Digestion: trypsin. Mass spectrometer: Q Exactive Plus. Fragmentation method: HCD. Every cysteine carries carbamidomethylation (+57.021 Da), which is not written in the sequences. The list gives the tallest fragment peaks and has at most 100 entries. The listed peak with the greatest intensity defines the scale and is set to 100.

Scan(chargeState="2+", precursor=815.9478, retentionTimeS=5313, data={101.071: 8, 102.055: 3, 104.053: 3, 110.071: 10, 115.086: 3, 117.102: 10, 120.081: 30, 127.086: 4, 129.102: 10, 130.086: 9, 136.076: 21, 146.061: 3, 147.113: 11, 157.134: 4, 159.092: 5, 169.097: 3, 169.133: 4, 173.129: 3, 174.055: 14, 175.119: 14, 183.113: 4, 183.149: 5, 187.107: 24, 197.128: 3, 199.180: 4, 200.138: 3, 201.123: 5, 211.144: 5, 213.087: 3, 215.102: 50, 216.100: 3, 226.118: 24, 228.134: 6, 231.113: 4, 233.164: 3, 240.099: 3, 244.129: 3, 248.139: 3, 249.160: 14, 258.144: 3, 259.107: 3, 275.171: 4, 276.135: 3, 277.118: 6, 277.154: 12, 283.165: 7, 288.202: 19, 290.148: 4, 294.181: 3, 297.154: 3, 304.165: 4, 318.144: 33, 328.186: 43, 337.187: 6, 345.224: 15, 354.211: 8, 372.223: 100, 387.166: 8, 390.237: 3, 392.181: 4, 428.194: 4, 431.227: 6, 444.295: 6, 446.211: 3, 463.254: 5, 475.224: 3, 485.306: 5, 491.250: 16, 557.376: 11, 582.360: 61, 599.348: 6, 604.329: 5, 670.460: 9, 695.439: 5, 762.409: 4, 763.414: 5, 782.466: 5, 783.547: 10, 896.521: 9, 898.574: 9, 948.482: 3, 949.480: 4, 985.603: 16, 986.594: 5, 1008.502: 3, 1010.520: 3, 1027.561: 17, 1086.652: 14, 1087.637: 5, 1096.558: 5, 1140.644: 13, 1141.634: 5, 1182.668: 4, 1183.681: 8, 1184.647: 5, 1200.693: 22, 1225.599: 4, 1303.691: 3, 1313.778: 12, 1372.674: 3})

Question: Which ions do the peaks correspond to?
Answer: y3 = 372.223, y5 = 582.360, b2 = 215.102, b3 = 328.186, a2 = 187.107, int PQ = 226.118, Imm-Y = 136.076, y9 = 1027.561, b4 = 491.250, int LY-CO = 249.160, y10 = 1140.644, int LY = 277.154, y1 = 147.113, y1-H2O = 129.102, y1-NH3 = 130.086, y8 = 896.521, Imm-Q = 101.071, y3-H2O = 354.211, a4 = 463.254, int SI = 201.123, y4 = 485.306, int IP = 211.144, y6 = 695.439, int IP-CO = 183.149, b5 = 604.329, y2 = 275.171, int SI-H2O = 183.113, int LYL = 390.237, int SI-CO = 173.129, y2-NH3 = 258.144, Imm-M = 104.053

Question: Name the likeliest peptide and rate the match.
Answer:
#1 DVLYLMNSIPLPQK [firm]

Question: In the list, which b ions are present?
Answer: b2, b3, b4 and b5.

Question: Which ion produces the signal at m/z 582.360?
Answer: m/z 582.360 is identified as y5, representing the last 5 residues (PLPQK), charge 1+.